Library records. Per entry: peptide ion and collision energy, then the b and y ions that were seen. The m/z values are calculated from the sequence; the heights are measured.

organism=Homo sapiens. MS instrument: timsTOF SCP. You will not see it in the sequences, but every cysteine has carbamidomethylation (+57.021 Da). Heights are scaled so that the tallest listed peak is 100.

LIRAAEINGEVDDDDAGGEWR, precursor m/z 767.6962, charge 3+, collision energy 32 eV
361.198[46] y2+
441.264[94] b8++
453.191[100] y8++
469.775[56] b9++
490.241[96] y3+
534.296[80] b10++
547.262[39] y4+
604.284[27] y5+
641.344[74] b12++
654.393[70] b6+
675.321[35] y6+
682.273[61] y12++
698.857[71] b13++
710.784[48] y13++
756.370[60] b14++
767.477[47] b7+
790.348[51] y7+
881.520[50] b8+
905.375[22] y8+
924.388[10] y17++
970.945[90] b19++
1020.402[42] y9+
1067.584[56] b10+
1135.429[64] y10+
1234.497[37] y11+

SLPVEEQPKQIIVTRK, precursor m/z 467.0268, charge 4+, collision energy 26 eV
404.262[100] y3+
503.330[78] y4+
541.856[79] y9++
616.414[97] y5+
729.498[11] y6+
734.928[64] y12++
857.557[43] y7+

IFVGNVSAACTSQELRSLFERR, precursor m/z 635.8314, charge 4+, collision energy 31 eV
261.160[100] b2+
304.169[59] y4++
331.220[9] y2+
360.228[39] b3+
417.250[69] b4+
538.820[52] y8++
603.341[50] y9++
630.361[24] b6+
667.370[48] y10++
710.886[55] y11++
761.410[44] y12++
841.426[72] y13++
876.944[65] y14++
912.463[54] y15++
955.979[62] y16++

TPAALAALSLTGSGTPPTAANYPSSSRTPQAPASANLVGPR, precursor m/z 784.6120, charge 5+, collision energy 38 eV
272.172[63] y2+
341.182[100] b4+
428.262[59] y4+
454.266[21] b5+
491.277[12] y10++
525.303[73] b6+
596.340[82] b7+
709.424[57] b8+
726.426[10] y7+
898.474[45] y18++
981.548[40] y10+
1028.532[26] y20++

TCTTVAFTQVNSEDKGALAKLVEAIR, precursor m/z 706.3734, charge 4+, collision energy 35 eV
262.086[63] b2+
288.203[57] y2+
294.179[65] y5++
359.240[25] y3+
464.181[21] b4+
488.283[62] y4+
506.829[68] y9++
587.351[74] y5+
634.286[51] b6+
692.420[74] y13++
700.435[88] y6+
756.941[66] y14++
781.355[44] b7+
800.457[97] y15++
828.530[30] y7+
857.478[25] y16++
907.013[82] y17++
1021.566[68] y19++
1062.026[50] b20++
1095.100[100] y20++
1140.710[9] y11+

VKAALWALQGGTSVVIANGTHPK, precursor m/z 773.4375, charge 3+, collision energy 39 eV
244.166[77] y2+
270.150[28] y5++
299.208[33] b3+
327.172[16] y6++
370.245[22] b4+
370.726[51] b7++
381.224[28] y3+
419.233[72] y8++
468.767[36] y9++
482.272[60] y4+
483.329[48] b5+
518.301[40] y10++
519.808[47] b10++
539.294[52] y5+
548.319[61] b11++
612.341[73] y12++
642.359[49] b13++
653.337[68] y6+
669.362[36] y14++
669.408[45] b6+
691.893[70] b14++
724.374[55] y7+
733.392[36] y15++
740.445[36] b7+
741.427[15] b15++
789.934[86] y16++
825.452[30] y17++
837.458[100] y8+
853.529[41] b8+
918.492[28] y18++
919.020[49] b19++
936.526[37] y9+
969.544[22] b20++
981.588[17] b9+
1038.073[30] b21++
1038.609[7] b10+
1046.071[36] y21++
1095.631[24] b11+
1122.627[13] y11+
1337.717[39] y14+